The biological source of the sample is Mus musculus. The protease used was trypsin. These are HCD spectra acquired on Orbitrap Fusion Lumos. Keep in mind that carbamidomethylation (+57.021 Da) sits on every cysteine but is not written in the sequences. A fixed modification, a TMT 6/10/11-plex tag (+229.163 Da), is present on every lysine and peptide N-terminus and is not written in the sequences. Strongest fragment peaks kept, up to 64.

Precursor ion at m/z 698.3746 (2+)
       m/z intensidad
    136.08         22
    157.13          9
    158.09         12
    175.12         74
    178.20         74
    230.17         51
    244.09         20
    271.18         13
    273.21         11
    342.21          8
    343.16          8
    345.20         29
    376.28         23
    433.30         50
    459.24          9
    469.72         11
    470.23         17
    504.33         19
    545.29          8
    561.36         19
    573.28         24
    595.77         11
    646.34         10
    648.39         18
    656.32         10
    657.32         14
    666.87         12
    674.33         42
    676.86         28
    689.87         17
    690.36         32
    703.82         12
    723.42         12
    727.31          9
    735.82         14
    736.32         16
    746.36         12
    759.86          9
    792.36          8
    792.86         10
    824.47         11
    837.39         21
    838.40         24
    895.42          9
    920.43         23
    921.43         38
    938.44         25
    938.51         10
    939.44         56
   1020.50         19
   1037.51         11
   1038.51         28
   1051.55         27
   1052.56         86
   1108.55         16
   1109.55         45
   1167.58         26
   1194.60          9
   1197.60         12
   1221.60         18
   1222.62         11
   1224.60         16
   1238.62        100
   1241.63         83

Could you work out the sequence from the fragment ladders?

The precursor ion (m/z 698.3746, charge 2+) has a neutral mass of 1394.735 Da.

Reading from the N-terminal end, the b series starts at a proton (1.007):
b1 345.20: +344.19 = D with the terminal +229.16
b2 459.24: +114.04 = N
b3 573.28: +114.04 = N
b4 674.33: +101.05 = T
b5 837.39: +163.06 = Y
b6 938.44: +101.05 = T
b7 1037.51: +99.07 = V
b8 1108.55: +71.04 = A
Interval from the last b ion to the full peptide (MH+ less H2O): 269.18 = a gap that fits L/I + R (order open)

Sequence with mass gaps: DNNTYTVA[269.18 Da].

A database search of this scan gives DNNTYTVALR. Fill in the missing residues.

269.18: LR, 269.185 by calculation
Peptide mass: 1394.736 Da (calculated).

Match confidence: confident, 99%
Explained peaks: 175.12: y1 | 1051.55: y9 | 345.20: b1 | 459.24: b2 | 573.28: b3 | 674.33: b4 | 837.39: b5 | 938.44: b6 | 1037.51: b7 | 1108.55: b8 | 158.09: y1-NH3 | 271.18: y2-NH3 | 342.21: y3-NH3 | 656.32: b4-H2O | 920.43: b6-H2O | 545.29: a3 | 646.34: a4 | 136.08: imm Y | 230.17: cleaved tag